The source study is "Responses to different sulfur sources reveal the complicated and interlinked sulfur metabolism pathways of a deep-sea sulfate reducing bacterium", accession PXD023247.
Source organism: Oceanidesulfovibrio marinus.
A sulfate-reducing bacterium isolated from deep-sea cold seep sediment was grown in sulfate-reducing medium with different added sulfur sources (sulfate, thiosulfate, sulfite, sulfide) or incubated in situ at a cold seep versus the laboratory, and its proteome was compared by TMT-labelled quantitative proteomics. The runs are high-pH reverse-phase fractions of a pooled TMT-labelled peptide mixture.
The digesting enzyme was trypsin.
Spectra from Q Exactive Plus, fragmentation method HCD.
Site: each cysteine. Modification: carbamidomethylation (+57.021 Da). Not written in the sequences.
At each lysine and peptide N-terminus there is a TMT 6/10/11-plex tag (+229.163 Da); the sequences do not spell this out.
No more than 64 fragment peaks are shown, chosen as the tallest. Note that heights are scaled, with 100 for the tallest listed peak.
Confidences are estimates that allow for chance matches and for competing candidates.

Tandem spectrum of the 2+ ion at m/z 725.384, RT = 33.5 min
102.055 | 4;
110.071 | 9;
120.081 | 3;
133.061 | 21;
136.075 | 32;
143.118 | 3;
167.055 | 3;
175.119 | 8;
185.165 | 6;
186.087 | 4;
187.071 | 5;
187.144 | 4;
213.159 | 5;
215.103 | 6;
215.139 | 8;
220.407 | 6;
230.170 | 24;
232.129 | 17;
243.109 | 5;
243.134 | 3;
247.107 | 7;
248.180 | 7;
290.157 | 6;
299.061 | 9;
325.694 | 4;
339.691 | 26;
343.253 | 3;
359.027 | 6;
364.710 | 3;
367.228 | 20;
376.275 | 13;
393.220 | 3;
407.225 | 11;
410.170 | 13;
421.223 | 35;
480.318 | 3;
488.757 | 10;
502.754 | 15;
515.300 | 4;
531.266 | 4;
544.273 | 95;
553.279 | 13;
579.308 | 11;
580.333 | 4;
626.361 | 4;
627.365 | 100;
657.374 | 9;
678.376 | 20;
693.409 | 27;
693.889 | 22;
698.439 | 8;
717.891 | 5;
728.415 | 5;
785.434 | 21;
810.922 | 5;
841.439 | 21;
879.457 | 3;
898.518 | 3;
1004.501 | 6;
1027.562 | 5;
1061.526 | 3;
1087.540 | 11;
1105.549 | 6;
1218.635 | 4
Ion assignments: 133.06 is y1 +N, 232.13 is y2 +V, 367.23 is b1 +H, 579.31 is b3 +PD, 678.38 is b4 +V, 841.44 is b5 +Y, 421.22 is b5++, 1004.50 is b6 +Y, 502.75 is b6++, 1105.55 is b7 +T, 553.28 is b7++, 1218.64 is b8 +L, 215.10 is y2-NH3, 1087.54 is b7-H2O, 544.27 is b7-H2O++, 185.17 is int LV-CO, 187.14 is int TL-CO, 213.16 is int LV, 215.14 is int TL, 110.07 is immonium H, 136.08 is immonium Y, 230.17 is tag ion
Assignment: HPDVYYTLVN
Confidence: 0.99
Intensity explained: 49%; Cleavages seen: 8 of 9